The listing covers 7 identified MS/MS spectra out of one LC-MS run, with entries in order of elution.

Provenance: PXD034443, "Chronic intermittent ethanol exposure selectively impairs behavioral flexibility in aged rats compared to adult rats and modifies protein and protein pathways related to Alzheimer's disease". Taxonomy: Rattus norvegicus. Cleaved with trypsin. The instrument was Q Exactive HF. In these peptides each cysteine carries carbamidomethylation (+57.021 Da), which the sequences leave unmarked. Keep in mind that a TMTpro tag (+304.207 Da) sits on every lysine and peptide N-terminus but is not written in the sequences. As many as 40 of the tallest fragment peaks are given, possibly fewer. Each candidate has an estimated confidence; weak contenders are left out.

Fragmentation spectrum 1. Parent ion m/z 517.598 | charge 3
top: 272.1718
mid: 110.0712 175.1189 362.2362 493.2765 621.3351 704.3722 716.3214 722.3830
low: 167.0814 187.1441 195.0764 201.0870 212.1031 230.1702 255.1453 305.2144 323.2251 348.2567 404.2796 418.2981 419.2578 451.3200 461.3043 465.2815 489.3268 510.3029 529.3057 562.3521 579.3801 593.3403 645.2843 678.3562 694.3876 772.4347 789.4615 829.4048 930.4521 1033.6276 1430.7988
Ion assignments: y1 +R 175.1189, y2 +P 272.1718, y5 +EED 645.2843, y6 +A 716.3214, y7 +L 829.4048, y8 +T 930.4521, b1 +G 362.2362, b2 +M 493.2765, b3 +Q 621.3351, b4 +T 722.3830, y2-NH3 255.1453, b4-H2O 704.3722, a2 465.2815, a3 593.3403, a4 694.3876, AE internal 201.0870, intact tag 305.2144
Best match: GMQTLAEEDPR [0.99]
Elemental formula: C58[13C]7H108N16[15N]2O23S | Backbone bonds with an ion: 8 of 10

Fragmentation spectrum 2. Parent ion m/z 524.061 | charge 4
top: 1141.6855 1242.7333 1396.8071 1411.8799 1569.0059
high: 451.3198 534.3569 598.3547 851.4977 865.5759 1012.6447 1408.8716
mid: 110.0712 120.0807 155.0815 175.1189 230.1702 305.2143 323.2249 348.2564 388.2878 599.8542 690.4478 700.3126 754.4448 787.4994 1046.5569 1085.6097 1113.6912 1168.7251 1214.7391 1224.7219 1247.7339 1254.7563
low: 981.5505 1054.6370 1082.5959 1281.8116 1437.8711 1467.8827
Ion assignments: y1 +K 451.3198, y2 +M[+15.9949] 598.3547, y4 +GV 754.4448, y5 +P 851.4977, b2 +QK 865.5759, b3 +F 1012.6447, b4 +E 1141.6855, b5 +T 1242.7333, b7 +PG 1396.8071, y2-CH4SO 534.3569, y4-CH4SO 690.4478, y5-CH4SO 787.4994, b5-H2O 1224.7219, a4 1113.6912, a5 1214.7391, PG internal 155.0815, immonium F 120.0807, intact tag 305.2143
Best match: QKFETPGVM[+15.9949]K [0.99]
Elemental formula: C76[13C]21H160N16[15N]6O25S | Backbone bonds with an ion: 8 of 9 | Taxon: Rattus norvegicus

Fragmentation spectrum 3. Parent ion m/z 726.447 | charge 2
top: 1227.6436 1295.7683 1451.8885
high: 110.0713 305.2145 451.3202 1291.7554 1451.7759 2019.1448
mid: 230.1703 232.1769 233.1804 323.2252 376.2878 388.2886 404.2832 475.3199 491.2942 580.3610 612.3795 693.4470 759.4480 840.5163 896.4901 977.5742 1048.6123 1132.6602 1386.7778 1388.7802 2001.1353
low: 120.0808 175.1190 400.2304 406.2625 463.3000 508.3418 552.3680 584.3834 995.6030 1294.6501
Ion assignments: y1 +K 451.3202, y2 +E 580.3610, y3 +L 693.4470, y4 +F 840.5163, y5 +H 977.5742, y6 +A 1048.6123, b1 +V 404.2832, b2 +A 475.3199, b3 +H 612.3795, b4 +F 759.4480, a1 376.2878, a3 584.3834, parent 1451.8885, immonium H 110.0713, immonium F 120.0808, intact tag 305.2145
Best match: VAHFLEK [0.99]
Elemental formula: C56[13C]14H112N12[15N]4O16 | Backbone bonds with an ion: 6 of 6 | Taxon: Rattus norvegicus

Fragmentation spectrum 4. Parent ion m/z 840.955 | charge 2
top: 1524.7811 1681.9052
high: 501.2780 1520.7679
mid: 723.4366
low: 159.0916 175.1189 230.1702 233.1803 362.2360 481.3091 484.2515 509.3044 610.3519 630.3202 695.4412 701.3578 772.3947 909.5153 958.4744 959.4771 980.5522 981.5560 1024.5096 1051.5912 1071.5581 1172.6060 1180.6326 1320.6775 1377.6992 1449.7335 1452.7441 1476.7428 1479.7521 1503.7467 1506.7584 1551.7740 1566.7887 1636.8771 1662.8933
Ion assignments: y1 +R 175.1189, y5 501.2780, y6 +E 630.3202, y7 +A 701.3578, y8 +A 772.3947, y9 +W 958.4744, y10 +L 1071.5581, y11 +T 1172.6060, b1 +G 362.2360, b2 +F 509.3044, b3 +T 610.3519, b4 +L 723.4366, b5 +W 909.5153, b6 +A 980.5522, b7 +A 1051.5912, b8 +E 1180.6326, y5-NH3 484.2515, a2 481.3091, a4 695.4412, immonium W 159.0916, y9 isotope 959.4771
Best match: GFTLWAAEPGATR [0.99]
Elemental formula: C71[13C]7H118N18[15N]2O21 | Backbone bonds with an ion: 9 of 12 | Taxon: Rattus norvegicus

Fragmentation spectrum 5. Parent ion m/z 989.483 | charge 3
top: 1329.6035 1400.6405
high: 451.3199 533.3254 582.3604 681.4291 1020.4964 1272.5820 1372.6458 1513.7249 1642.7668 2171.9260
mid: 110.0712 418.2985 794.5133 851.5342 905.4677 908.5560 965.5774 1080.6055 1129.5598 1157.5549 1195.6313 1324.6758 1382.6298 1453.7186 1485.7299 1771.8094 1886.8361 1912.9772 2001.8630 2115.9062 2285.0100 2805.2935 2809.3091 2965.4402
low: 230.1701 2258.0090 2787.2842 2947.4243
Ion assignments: y1 +K 451.3199, y2 +M 582.3604, y3 +V 681.4291, y4 +L 794.5133, y5 +G 851.5342, y6 +G 908.5560, y7 +G 965.5774, y8 +D 1080.6055, y9 +D 1195.6313, y10 +E 1324.6758, y11 +E 1453.7186, b1 +L 418.2985, b2 +D 533.3254, b5 +WGE 905.4677, b6 +D 1020.4964, b7 +H 1157.5549, b8 +D 1272.5820, b9 +G 1329.6035, b10 +A 1400.6405, b11 +L 1513.7249, b12 +E 1642.7668, b13 +E 1771.8094, b14 +D 1886.8361, b15 +D 2001.8630, b17 +GG 2115.9062, b10-H2O 1382.6298, a7 1129.5598, a10 1372.6458, a11 1485.7299, immonium H 110.0712
Best match: LDWGEDHDGALEEDDGGGLVMK [0.99]
Elemental formula: C115[13C]14H198N28[15N]4O45S | Backbone bonds with an ion: 19 of 21 | Taxon: Rattus norvegicus

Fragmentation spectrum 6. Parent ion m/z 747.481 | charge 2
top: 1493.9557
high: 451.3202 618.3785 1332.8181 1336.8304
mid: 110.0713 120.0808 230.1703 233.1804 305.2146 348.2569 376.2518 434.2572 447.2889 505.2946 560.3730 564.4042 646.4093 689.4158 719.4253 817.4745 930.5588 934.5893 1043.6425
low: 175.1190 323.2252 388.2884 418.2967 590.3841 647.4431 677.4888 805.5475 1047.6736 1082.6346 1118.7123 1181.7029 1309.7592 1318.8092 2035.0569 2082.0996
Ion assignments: y1 +K 451.3202, y2 +L 564.4042, y3 +L 677.4888, y4 +Q 805.5475, y5 +E 934.5893, y6 +L 1047.6736, y7 +A 1118.7123, b1 +A 376.2518, b2 +A 447.2889, b3 +L 560.3730, b4 +E 689.4158, b5 +Q 817.4745, b6 +L 930.5588, b7 +L 1043.6425, a1 348.2569, parent 1493.9557, intact tag 305.2146
Best match: AALEQLLK [0.99]
Elemental formula: C56[13C]14H122N12[15N]4O18 | Backbone bonds with an ion: 7 of 7 | Taxon: Rattus norvegicus

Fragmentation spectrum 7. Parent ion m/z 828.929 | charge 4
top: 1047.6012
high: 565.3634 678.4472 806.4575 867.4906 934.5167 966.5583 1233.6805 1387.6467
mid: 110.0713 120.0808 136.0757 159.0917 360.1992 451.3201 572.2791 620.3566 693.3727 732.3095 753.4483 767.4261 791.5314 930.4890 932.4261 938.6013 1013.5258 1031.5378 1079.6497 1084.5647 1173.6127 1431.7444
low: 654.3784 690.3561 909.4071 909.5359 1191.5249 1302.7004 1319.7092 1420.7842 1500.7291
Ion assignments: y3 +GQR 360.1992, y5 +PD 572.2791, y6 +C 732.3095, y8 +SL 932.4261, y10 +MQ 1191.5249, y12 +PV 1387.6467, y13 +L 1500.7291, b3 +EVS 620.3566, b4 +F 767.4261, b5 +Y 930.4890, b6 +T 1031.5378, b8 +AA 1173.6127, b6-H2O 1013.5258, b7-H2O 1084.5647, immonium F 120.0808, immonium Y 136.0757
Best match: EVSFYTAAPLTSAGILPVMQSLCPDGQR [0.90]
Elemental formula: C140[13C]7H235N35[15N]2O45S2 | Backbone bonds with an ion: 12 of 27 | Taxon: Rattus norvegicus